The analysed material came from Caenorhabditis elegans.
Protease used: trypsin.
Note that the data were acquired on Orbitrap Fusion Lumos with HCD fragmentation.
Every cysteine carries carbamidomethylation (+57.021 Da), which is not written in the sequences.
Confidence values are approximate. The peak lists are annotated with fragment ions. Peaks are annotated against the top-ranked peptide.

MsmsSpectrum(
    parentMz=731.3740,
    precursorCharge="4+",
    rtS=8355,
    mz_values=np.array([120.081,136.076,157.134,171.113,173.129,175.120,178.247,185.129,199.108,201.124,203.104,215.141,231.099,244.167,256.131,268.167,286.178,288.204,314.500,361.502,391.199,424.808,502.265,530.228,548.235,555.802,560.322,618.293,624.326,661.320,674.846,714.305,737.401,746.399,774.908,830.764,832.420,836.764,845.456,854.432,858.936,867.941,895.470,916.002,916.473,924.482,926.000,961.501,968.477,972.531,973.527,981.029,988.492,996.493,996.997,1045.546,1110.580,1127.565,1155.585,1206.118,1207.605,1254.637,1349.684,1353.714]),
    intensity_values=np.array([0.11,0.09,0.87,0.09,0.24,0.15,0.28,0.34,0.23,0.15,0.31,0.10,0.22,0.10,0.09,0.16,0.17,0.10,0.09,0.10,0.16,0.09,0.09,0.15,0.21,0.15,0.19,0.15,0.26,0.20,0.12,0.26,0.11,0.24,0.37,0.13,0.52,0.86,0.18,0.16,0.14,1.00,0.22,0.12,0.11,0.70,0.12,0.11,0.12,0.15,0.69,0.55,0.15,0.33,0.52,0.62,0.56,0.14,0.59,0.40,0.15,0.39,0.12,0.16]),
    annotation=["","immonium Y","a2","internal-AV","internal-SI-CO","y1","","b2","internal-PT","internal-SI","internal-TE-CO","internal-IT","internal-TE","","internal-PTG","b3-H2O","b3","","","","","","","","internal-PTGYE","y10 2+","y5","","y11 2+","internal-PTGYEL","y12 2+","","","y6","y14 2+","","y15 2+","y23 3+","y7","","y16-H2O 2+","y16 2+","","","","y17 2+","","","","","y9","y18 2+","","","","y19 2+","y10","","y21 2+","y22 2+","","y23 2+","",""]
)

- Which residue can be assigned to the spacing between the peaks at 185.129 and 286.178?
  The gap amounts to 101.049; the matching residue is threonine (T) at residue mass 101.048.

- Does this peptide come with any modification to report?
  The answer is no.

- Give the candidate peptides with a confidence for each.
  AITEPTGYELLADSITHHGAVWTANVR
Confidence in the match: 99%
Lower-ranked matches: none

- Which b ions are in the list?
  b2 and b3.

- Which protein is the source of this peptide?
  Glucosidase II subunit alpha (aagr-3, Q9U3F8), residues 42 to 68.

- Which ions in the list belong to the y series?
  y1, y5, y6, y7, y9, y10, y11, y12, y14, y15, y16, y17, y18, y19, y21, y22 and y23.

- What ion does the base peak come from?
  The ion y16 2+ accounts for m/z 867.941: the last 16 residues (ADSITHHGAVWTANVR), charge 2+.